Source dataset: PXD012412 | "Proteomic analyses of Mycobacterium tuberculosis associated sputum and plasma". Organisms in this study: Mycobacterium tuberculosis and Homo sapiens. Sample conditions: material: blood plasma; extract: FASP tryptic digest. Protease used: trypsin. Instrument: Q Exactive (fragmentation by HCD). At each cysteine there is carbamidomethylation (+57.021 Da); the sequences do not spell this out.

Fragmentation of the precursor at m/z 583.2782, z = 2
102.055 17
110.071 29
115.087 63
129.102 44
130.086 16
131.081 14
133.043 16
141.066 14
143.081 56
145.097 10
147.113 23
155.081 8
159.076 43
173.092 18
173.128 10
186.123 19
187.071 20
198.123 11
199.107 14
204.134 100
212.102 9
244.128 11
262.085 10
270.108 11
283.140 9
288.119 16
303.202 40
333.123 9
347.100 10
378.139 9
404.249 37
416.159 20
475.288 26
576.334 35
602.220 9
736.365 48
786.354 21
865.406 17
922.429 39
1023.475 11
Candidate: AATGECTATVGK
Estimated probability: 99%
Modifications: only the fixed ones | Chemical formula: C46H80N14O19S | Precursor mass error: -2.3 ppm | Share of listed intensity explained: 86% | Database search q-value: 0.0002 | Organism: Homo sapiens | Measured neutral mass: 1164.542 Da
Peak annotations: 204.134 -> y2 | 115.087 -> a2 | 143.081 -> b2 | 736.365 -> y7 | 129.102 -> y1-H2O | 159.076 -> TG internal | 303.202 -> y3 | 922.429 -> y9 | 404.249 -> y4 | 576.334 -> y6 | 475.288 -> y5 | 147.113 -> y1 | 187.071 -> GE internal | 186.123 -> y2-H2O | 173.092 -> AT internal | 865.406 -> y8 | 102.055 -> imm. E | 133.043 -> imm. C(cam) | 130.086 -> y1-NH3 | 288.119 -> TGE internal | 131.081 -> TG-CO internal | 141.066 -> TG-H2O internal | 270.108 -> TGE-H2O internal | 1023.475 -> y10 | 244.128 -> b3 | 262.085 -> CT internal | 145.097 -> AT-CO internal | 347.100 -> GEC internal | 333.123 -> CTA internal | 283.140 -> b4-H2O | 155.081 -> AT-H2O internal